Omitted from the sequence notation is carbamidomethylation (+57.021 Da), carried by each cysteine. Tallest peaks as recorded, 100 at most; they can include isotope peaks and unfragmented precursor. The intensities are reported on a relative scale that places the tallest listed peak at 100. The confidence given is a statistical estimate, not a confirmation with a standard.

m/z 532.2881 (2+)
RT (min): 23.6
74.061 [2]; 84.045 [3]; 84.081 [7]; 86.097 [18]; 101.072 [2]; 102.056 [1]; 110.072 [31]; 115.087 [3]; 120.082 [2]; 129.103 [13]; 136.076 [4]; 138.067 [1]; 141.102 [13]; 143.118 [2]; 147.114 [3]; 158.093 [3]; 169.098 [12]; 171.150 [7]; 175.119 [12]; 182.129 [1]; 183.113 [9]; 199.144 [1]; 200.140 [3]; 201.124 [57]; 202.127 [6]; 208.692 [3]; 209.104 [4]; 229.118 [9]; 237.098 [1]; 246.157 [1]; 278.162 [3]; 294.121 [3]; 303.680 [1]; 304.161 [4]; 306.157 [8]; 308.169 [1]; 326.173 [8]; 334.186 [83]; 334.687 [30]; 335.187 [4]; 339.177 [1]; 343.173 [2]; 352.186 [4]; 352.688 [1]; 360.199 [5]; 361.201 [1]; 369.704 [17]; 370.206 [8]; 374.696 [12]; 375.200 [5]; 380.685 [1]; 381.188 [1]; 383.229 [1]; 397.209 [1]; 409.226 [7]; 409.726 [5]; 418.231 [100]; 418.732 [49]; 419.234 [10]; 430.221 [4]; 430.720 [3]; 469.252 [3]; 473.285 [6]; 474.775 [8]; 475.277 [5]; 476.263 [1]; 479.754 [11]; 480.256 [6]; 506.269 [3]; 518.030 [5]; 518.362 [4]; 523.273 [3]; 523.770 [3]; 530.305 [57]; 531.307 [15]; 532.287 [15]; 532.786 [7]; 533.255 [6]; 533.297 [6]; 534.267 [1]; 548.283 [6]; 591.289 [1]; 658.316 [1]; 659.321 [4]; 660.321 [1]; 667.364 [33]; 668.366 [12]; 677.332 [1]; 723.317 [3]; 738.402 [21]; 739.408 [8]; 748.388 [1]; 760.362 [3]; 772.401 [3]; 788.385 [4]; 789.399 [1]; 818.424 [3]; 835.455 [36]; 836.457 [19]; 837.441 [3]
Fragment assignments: 175.119 = y1 | 246.157 = y2 | 360.199 = y3 | 473.285 = y4 | 530.305 = y5 | 667.364 = y6 | 334.186 = y6^2+ | 738.402 = y7 | 369.704 = y7^2+ | 835.455 = y8 | 418.231 = y8^2+ | 474.775 = y9^2+ | 229.118 = b2 | 326.173 = b3 | 397.209 = b4 | 534.267 = b5 | 591.289 = b6 | 818.424 = b8 | 158.093 = y1-NH3 | 343.173 = y3-NH3 | 201.124 = a2 | 506.269 = a5 | 523.770 = p-NH3^2+ | 532.287 = p^2+ | 141.102 = int. PA-CO | 169.098 = int. PA | 209.104 = int. AH | 306.157 = int. PAH | 476.263 = int. PAHGI | 86.097 = L/I immonium | 110.072 = H immonium | 202.127 = a2 isotope | 334.687 = y6^2+ isotope | 335.187 = y6^2+ 2nd isotope | 361.201 = y3 isotope | 370.206 = y7^2+ isotope | 418.732 = y8^2+ isotope | 419.234 = y8^2+ 2nd isotope | 475.277 = y9^2+ isotope | 531.307 = y5 isotope | 532.786 = p^2+ isotope | 668.366 = y6 isotope | 739.408 = y7 isotope | 836.457 = y8 isotope
Shortlist:
* DLPAHGINAR (confidence 99%)
Backbone bonds with an ion: 9 of 9
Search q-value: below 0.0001
Precursor neutral mass: 1062.562 Da
Residues whose order the peaks leave open: none

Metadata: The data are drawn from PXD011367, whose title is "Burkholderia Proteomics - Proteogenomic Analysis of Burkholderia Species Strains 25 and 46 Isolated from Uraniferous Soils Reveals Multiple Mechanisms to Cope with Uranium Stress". Material from Burkholderia sp. H5.7(2011) was analysed. Recorded for this sample: strain: SRS-46; genome: SAMN08567954; material: cells; treatment: untreated (no uranium); dose: 0 µM uranium; time: 1 day; medium: 4 M medium with 0.04% yeast extract. Protease used: trypsin. The spectra were recorded on Q Exactive.